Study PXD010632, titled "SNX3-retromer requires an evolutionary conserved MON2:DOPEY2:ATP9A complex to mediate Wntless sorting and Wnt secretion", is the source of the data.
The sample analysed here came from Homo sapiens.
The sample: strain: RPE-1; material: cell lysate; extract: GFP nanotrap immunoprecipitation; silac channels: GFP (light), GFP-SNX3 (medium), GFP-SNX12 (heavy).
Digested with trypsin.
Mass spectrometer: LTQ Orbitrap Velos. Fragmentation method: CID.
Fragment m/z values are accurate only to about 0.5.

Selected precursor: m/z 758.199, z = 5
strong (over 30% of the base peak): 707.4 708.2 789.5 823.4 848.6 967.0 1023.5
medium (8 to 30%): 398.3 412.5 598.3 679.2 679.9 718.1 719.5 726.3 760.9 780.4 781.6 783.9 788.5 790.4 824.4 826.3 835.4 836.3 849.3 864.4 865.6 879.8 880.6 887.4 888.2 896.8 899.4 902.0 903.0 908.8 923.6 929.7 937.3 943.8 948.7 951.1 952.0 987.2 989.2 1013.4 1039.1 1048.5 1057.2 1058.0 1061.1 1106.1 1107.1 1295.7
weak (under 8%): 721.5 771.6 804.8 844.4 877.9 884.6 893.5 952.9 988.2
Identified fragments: y4 at 398.3, y6 +TV at 598.3, y7 +Q at 726.3, y8 +P at 823.4, y9 +N at 937.3, y19(2+) at 1057.2, b12(2+) at 679.2, b13(2+) +Y at 760.9, b14(2+) +G at 789.5, b18(2+) at 987.2, b19(3+) +F at 707.4, b24(3+) at 902.0, b23(2+) or y12-NH3 at 1295.7
ID: R(+10)LNSK(+8)PQDLTDAYGPPSNFLEIDIFNPQTVGVGR(+10) (0.90)
PTMs: a heavy SILAC label on R1, a heavy SILAC label on K5 and a heavy SILAC label on R34
Intensity explained: 26%
Bond coverage: 12 of 33
Protein: Sorting nexin-12 (SNX12, Q9UMY4)
Location: 11-44
Species: Homo sapiens
Measured neutral mass: 3785.959 Da
Order taken from the database: R1-A12, P16-N18, L20-I24, T29-V30, G31-R34